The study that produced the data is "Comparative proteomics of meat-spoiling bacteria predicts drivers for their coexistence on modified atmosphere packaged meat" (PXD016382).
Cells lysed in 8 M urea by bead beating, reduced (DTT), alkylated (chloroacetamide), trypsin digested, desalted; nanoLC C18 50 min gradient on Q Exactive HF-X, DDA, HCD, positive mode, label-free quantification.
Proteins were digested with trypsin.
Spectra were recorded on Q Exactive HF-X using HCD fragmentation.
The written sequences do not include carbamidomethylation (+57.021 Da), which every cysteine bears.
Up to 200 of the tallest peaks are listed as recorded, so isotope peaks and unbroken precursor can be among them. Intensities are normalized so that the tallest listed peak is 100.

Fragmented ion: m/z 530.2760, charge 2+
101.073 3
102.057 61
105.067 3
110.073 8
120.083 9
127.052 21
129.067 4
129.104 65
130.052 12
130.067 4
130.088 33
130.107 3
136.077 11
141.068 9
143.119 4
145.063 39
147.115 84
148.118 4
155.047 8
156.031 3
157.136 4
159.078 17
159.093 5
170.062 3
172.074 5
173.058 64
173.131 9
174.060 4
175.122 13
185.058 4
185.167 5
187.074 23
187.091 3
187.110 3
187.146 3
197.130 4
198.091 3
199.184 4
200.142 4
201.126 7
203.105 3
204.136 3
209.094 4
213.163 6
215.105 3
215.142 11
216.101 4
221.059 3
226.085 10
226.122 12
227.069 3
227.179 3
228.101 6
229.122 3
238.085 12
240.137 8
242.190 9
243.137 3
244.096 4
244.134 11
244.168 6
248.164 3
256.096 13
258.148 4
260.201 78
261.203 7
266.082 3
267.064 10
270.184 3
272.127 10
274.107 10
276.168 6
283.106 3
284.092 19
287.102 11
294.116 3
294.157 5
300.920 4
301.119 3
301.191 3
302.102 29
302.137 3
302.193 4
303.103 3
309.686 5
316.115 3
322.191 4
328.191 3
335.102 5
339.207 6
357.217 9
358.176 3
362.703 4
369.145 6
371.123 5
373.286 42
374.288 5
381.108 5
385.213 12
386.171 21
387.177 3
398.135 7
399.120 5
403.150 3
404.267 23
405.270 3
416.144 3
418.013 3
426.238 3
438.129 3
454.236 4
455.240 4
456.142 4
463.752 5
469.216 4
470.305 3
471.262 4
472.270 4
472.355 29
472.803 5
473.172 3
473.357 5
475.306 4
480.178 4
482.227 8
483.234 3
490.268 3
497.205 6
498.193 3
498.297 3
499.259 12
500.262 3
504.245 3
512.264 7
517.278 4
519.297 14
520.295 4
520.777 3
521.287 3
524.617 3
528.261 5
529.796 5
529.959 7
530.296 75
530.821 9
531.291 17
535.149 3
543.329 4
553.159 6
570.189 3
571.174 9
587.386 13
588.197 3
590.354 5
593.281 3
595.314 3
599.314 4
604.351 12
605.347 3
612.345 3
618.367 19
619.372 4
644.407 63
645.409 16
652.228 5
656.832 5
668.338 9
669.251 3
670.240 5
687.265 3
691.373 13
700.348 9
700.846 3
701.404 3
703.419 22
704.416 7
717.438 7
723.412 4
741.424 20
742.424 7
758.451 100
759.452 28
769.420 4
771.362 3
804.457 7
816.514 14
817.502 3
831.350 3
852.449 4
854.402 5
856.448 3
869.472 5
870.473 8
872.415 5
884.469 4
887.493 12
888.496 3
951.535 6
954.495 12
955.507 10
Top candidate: DGENGDVILK
Confidence in the match: 99%
Lower-ranked matches: nothing close
Modified residues: none
Monoisotopic mass: 1058.5244 Da
Explained intensity: 55%
From protein: S-ribosylhomocysteine lyase (luxS, A0AAW9K7S4)
Position in protein: 25-34
Organism: Carnobacterium maltaromaticum
Peak identities: imm(E) = 102.057 | y1-H2O = 129.104 | y1-NH3 = 130.088 | a2 = 145.063 | y1 = 147.115 | y1 iso1 = 148.118 | b2-H2O = 155.047 | int GE-CO = 159.078 | int NG = 172.074 | b2 = 173.058 | b2 iso1 = 174.060 | int VI-CO = 185.167 | int GE = 187.074 | int DV-CO = 187.110 | int IL-CO = 199.184 | int VI = 213.163 | int DV = 215.105 | int EN-CO = 216.101 | int EN-H2O = 226.085 | int IL = 227.179 | y2-H2O = 242.190 | int EN = 244.096 | y2 = 260.201 | y2 iso1 = 261.203 | int GDV = 272.127 | a3 = 274.107 | int GEN-H2O = 283.106 | b3-H2O = 284.092 | int NGD = 287.102 | int GEN = 301.119 | b3 = 302.102 | b3 iso1 = 303.103 | int DVI = 328.191 | y3 = 373.286 | y3 iso1 = 374.288 | int GDVI = 385.213 | int NGDV = 386.171 | int NGDV iso1 = 387.177 | b4-H2O = 398.135 | b4-NH3 = 399.120 | b4 = 416.144 | b5-NH3 = 456.142 | y9-H2O++ = 463.752 | y4 = 472.355 | b5 = 473.172 | y4 iso1 = 473.357 | b6-H2O = 570.189 | b6-NH3 = 571.174 | y5 = 587.386 | b6 = 588.197 | y6 = 644.407 | y6 iso1 = 645.409 | b7-H2O = 669.251 | b7-NH3 = 670.240 | b7 = 687.265 | y7-NH3 = 741.424 | y7-NH3 iso1 = 742.424 | y7 = 758.451 | y7 iso1 = 759.452 | y8-NH3 = 870.473 | y8 = 887.493 | y8 iso1 = 888.496